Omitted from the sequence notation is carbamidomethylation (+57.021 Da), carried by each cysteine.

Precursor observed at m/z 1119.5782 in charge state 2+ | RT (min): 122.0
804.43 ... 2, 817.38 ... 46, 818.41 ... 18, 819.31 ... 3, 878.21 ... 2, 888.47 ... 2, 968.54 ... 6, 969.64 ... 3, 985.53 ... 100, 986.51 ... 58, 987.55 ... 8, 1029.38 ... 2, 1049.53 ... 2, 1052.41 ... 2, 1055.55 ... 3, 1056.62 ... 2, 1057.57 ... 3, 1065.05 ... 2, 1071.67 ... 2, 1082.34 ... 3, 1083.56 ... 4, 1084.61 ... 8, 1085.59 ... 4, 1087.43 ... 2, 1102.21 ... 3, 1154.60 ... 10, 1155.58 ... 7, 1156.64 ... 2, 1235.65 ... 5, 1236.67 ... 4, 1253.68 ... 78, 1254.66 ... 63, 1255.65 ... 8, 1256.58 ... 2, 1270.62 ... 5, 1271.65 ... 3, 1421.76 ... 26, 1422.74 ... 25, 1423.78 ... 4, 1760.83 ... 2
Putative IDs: {"VVPVAGSCVVDAVPAPGPSPSLY": "fairly confident, 90%"}
Formula: C101H160N24O31S
Monoisotopic mass: 2237.1402 Da
Mass error: +0.7 ppm
Matched intensity: 88%
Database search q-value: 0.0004
From protein: Ephrin type-B receptor 4 (EPHB4, P54760)
Residues: 216-238
Precursor neutral mass: 2237.142 Da
Annotated peaks:
985.53: y10
1253.68: b13
1254.66: b13 isotope
986.51: y10 isotope
817.38: y8
1421.76: b15
1422.74: b15 isotope
818.41: y8 isotope
1154.60: b12
1084.61: y11
968.54: b10
1270.62: y13
1235.65: b13-H2O
1085.59: y11 isotope
1083.56: b11
1055.55: a11
1271.65: y13 isotope
969.64: b10 isotope
888.47: y9

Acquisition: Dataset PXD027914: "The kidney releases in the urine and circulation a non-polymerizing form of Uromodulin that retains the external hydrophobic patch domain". The sample was obtained from Homo sapiens. The proteins underwent chymotrypsin digestion. Method used for fragmentation: CID. Low-resolution MS/MS; allow 0.5 m/z on fragment masses.